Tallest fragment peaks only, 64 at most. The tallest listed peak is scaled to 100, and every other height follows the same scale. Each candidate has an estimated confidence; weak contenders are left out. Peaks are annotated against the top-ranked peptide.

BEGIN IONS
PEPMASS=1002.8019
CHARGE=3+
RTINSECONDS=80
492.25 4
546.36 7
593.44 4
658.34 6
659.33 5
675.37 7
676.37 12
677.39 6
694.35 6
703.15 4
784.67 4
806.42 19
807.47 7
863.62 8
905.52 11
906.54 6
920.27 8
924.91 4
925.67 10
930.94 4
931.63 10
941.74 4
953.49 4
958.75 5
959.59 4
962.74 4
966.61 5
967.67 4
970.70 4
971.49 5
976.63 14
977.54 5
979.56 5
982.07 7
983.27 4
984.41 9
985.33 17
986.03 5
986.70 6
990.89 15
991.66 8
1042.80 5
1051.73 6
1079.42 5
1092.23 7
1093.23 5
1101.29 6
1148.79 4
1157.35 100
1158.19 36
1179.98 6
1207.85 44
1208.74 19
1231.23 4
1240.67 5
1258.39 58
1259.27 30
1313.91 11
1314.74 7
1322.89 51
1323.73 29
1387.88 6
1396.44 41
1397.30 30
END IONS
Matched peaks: 546.36 = y6; 675.37 = y7; 806.42 = y8; 905.52 = y9; 976.63 = y10; 703.15 = y14²⁺; 784.67 = y15²⁺; 863.62 = y17²⁺; 920.27 = y18²⁺; 1157.35 = y22²⁺; 1207.85 = y23²⁺; 1258.39 = y24²⁺; 1322.89 = y25²⁺; 1396.44 = y26²⁺; 492.25 = b4; 593.44 = b5; 694.35 = b6; 1101.29 = b20²⁺; 1231.23 = b22²⁺; 658.34 = y7-NH3; 1313.91 = y25-H2O²⁺; 676.37 = b6-H2O; 807.47 = y8+i; 977.54 = y10+i
Call: NTFETTPDYVLSAYKDNAAVMEGSAVGR
Conf.: 98%
Calculated mass: 3005.4077 Da
Error: -7.9 ppm
Explained intensity: 55%
Bonds covered: 14 of 27
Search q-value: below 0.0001

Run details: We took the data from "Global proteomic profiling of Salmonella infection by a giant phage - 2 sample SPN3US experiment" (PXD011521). The enzyme used for digestion was trypsin. Instrument used: LTQ Orbitrap Velos. Fragment tolerance: 0.5 m/z.